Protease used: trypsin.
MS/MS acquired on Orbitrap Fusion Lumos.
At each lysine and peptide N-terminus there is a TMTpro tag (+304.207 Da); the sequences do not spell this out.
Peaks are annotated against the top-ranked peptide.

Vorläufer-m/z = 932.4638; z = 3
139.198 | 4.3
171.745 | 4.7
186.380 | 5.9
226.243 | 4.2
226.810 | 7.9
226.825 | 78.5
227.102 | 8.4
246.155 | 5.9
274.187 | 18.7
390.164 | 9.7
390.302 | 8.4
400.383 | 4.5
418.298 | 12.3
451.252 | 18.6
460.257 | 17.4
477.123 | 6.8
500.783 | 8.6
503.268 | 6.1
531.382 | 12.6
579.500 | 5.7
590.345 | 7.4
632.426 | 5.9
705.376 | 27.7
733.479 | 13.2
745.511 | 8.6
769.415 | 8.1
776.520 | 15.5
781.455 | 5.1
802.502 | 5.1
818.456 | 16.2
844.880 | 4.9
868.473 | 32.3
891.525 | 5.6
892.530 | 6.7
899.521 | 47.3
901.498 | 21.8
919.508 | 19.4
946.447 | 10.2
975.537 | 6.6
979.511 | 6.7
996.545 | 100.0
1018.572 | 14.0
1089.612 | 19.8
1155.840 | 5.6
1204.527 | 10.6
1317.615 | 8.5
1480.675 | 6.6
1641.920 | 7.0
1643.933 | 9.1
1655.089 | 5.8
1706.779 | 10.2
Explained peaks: 246.155: y2+ +AR; 503.268: y4+ +AW; 946.447: y8+; 1204.527: y10+ +EE; 1317.615: y11+ +L; 1480.675: y12+ +Y; 1706.779: y14+ +PE; 590.345: b3+ +VAD; 705.376: b4+ +D; 818.456: b5+ +I; 919.508: b6+ +T; 1018.572: b7+ +V; 1089.612: b8+ +A; 844.880: y14-H2O++; 901.498: b6-H2O+; 390.164: internal-PEY
Assignment: VADDITVAPEYLEESNNQAWAR - 0.99
Elemental formula: C116[13C]7H188N30[15N]2O42; Mass error: -1.4 ppm; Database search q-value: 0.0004; Neutral mass: 2794.370 Da; Order not fixed by the main ion series: V1-D3, P9-E10, S15-Q18, A19-W20, A21-R22